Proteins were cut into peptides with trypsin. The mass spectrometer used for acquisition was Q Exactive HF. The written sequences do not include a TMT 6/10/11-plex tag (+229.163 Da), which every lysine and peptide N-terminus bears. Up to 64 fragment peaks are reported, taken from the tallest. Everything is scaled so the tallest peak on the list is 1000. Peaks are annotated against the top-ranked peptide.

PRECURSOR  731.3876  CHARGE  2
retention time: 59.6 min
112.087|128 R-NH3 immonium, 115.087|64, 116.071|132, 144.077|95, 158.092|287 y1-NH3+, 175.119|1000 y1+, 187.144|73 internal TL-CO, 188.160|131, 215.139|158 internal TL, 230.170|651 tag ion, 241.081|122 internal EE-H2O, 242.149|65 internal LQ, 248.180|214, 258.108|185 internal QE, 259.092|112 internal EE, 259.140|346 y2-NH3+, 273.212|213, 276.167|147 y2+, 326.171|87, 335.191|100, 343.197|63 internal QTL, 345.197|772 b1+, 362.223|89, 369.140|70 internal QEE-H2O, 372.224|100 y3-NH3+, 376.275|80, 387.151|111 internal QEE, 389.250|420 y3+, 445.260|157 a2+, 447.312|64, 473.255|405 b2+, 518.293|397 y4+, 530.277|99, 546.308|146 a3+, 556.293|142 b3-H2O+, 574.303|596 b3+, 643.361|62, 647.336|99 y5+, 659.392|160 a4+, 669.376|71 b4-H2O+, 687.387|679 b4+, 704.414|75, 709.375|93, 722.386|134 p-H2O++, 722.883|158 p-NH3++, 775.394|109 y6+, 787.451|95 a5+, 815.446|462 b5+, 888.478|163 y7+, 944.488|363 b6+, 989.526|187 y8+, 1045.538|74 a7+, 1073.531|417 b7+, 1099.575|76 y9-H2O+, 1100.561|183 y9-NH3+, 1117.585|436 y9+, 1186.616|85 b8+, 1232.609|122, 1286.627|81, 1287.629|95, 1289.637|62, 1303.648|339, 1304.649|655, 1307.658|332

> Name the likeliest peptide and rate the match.
DQTLQEELTR, confident, 99%